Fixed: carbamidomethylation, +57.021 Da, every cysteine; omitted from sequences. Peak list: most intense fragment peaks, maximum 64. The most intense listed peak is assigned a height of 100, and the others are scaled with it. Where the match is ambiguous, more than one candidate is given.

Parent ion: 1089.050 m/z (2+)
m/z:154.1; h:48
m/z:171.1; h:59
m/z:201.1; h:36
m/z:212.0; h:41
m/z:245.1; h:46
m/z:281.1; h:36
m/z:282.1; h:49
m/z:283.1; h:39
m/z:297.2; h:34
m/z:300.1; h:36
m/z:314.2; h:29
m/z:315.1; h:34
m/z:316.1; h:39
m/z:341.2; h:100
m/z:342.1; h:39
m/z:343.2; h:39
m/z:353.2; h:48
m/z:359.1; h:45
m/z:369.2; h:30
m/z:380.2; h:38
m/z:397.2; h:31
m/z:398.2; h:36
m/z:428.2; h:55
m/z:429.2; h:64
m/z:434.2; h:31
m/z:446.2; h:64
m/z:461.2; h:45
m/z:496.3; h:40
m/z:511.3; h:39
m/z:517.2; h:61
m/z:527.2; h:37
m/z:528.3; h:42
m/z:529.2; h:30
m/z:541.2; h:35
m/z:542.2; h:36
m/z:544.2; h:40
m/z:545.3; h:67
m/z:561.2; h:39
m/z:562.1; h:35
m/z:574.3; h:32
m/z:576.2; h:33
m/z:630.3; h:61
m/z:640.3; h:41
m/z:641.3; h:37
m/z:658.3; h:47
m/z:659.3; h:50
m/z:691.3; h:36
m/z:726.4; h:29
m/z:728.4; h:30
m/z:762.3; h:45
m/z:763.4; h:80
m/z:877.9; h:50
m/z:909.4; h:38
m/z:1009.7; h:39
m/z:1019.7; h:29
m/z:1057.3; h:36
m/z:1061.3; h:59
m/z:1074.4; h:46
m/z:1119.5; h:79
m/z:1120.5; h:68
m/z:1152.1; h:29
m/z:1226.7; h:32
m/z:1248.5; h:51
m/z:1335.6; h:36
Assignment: FPNSVIIASEPLFADDWQK
Confidence: confident, 99%
PTMs: none
Elemental formula: C102H149N23O30
Calculated monoisotopic mass: 2176.0841 Da
Backbone bonds with an ion: 13 of 18
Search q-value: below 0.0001
Species: Trichodesmium erythraeum
Stretches of unproven order: F1-P2, I7-A8, P11-L12, W17-K19
Fragment annotation: 1119.5 y9 | 1120.5 y9 isotope | 545.3 b5 | 446.2 b4 | 1248.5 y10 | 658.3 b6 | 245.1 b2 | 359.1 b3 | 762.3 y6 | 461.2 y3 | 640.3 b6-H2O | 909.4 y7 | 527.2 b5-H2O | 1335.6 y11 | 691.3 y5 | 576.2 y4

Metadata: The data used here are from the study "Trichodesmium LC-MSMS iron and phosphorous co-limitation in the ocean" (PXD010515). The biological source of the sample is Trichodesmium erythraeum IMS101. Sample details: strain: IMS101. Digestion: trypsin. Analysis was carried out on Orbitrap Fusion. Fragment tolerance: 0.5 m/z.